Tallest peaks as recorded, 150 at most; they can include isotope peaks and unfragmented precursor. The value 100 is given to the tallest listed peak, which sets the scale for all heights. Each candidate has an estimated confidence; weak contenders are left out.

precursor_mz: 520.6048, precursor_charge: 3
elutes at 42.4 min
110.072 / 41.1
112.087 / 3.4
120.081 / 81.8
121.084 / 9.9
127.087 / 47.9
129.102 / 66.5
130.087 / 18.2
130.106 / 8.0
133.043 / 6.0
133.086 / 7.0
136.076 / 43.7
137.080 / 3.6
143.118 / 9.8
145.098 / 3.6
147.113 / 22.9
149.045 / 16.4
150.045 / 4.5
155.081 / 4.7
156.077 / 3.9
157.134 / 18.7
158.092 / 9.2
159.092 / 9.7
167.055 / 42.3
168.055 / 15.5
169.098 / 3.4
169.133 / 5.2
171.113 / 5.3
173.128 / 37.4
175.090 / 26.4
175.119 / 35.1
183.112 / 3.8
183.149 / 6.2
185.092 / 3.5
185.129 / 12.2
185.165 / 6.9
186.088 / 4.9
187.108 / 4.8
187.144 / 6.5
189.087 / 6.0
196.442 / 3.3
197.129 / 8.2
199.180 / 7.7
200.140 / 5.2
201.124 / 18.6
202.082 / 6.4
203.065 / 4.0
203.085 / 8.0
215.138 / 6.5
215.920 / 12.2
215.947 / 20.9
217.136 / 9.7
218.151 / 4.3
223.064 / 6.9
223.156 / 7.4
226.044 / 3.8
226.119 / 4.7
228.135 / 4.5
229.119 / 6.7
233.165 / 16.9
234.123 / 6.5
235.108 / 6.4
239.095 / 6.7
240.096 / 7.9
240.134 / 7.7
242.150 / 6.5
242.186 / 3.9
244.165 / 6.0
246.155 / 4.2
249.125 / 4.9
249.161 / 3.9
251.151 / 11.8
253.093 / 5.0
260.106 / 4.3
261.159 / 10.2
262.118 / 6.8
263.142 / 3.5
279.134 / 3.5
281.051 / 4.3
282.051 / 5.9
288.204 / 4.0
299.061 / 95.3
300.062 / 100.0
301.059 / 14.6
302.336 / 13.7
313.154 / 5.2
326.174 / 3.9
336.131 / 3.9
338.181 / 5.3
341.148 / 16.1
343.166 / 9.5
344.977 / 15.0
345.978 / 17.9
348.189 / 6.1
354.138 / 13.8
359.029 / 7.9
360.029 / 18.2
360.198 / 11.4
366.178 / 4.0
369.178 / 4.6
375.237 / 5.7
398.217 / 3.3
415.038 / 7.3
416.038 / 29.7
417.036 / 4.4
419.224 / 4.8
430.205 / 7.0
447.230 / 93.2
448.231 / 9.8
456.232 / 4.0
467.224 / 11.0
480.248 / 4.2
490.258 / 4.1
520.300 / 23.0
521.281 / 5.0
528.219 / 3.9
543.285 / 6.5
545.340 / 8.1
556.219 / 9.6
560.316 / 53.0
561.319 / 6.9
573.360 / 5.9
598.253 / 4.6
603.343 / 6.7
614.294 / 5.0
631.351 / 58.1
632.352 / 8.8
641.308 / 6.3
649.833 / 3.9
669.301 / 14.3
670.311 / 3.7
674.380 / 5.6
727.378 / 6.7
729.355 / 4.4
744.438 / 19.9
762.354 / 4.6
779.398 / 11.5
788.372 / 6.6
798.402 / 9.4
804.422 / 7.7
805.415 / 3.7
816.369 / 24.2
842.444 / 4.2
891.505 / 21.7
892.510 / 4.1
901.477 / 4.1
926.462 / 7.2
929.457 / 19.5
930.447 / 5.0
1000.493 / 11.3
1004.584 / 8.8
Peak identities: 175.119: y1 +R, 246.155: y2 +A, 360.198: y3 +N, 447.230: y4 +S, 560.316: y5 +I, 631.351: y6 +A, 744.438: y7 +L, 891.505: y8 +F, 1004.584: y9 +L, 203.085: b2 +AM, 556.219: b5 +TDH, 669.301: b6 +L, 816.369: b7 +F, 929.457: b8 +L, 1000.493: b9 +A, 158.092: y1-NH3, 430.205: y4-NH3, 543.285: y5-NH3, 175.090: a2, 528.219: a5, 641.308: a6, 788.372: a7, 336.131: internal-TDH-H2O, 354.138: internal-TDH, 366.178: internal-DHL, 398.217: internal-HLF, 467.224: internal-TDHL, 110.072: H immonium, 112.087: R-NH3 immonium, 120.081: F immonium, 121.084: F immonium 13C, 448.231: y4 13C, 561.319: y5 13C, 632.352: y6 13C, 892.510: y8 13C
Putative peptide: AMTDHLFLAISNAR - high
Formula: C68H110N20O20S | Theoretical neutral mass: 1558.7926 Da | Error: -0.0 ppm | Share of listed intensity explained: 34% | Backbone bonds with an ion: 10 of 13 | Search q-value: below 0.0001 | Precursor neutral mass: 1558.793 Da

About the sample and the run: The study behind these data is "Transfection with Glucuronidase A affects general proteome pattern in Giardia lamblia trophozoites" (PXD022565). Source organism: Giardia duodenalis assemblage B. The study tests how stable transfection with a plasmid expressing a foreign gene (E. coli glucuronidase A, GusA, with a puromycin resistance marker) changes the whole proteome of Giardia lamblia WBC6 trophozoites. Untransfected and GusA-transfected trophozoites were compared by label-free shotgun proteomics with three biological replicates each and three repeat injections. The sample: strain: WBC6; material: trophozoites; genotype: wild type (untransfected); medium: modified TYI-S-33. The protease here was trypsin. Run on Q Exactive HF, fragmented with HCD.